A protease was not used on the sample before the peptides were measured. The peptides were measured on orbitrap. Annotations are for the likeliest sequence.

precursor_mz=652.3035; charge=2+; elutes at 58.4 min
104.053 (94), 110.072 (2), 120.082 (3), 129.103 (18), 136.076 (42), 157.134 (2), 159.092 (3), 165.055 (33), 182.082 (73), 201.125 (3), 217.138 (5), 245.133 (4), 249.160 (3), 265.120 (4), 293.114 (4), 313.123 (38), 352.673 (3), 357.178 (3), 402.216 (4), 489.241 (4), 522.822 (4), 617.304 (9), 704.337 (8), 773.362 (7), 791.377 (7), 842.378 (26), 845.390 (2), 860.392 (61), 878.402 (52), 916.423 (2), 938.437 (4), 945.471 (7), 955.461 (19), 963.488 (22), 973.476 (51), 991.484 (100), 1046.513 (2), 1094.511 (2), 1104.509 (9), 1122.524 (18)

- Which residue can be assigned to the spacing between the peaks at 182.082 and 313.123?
  The spacing of 131.041 matches methionine (M), whose residue mass is 131.040.

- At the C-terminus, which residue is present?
  Y, that is, tyrosine.

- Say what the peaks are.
  104.053 [immonium M]; 136.076 [immonium Y]; 159.092 [immonium W]; 182.082 [y1]; 201.125 [int. SL]; 217.138 [int. LM-CO]; 245.133 [int. LM]; 313.123 [y2]; 352.673 [b6++]; 402.216 [b3]; 489.241 [b4]; 617.304 [b5]; 704.337 [b6]; 773.362 [b7-H2O]; 791.377 [b7]; 860.392 [b8-H2O]; 878.402 [b8]; 963.488 [a9]; 973.476 [b9-H2O]; 991.484 [b9]; 1104.509 [b10-H2O]; 1122.524 [b10]

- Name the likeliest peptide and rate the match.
  KSWSQSSSLMY
Probability: 0.99
Not ruled out: nothing close

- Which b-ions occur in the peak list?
  b3, b4, b5, b6, b7, b8, b9 and b10.

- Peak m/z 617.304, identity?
  m/z: 617.304 | Ion: b5 | Description: the first 5 residues (KSWSQ), charge 1+

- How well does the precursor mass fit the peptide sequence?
  The theoretical value, m/z 652.3030, yields a relative error of +0.8 ppm.

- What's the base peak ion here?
  The identity of the m/z 991.484 peak is b9: the first 9 residues (KSWSQSSSL), charge 1+.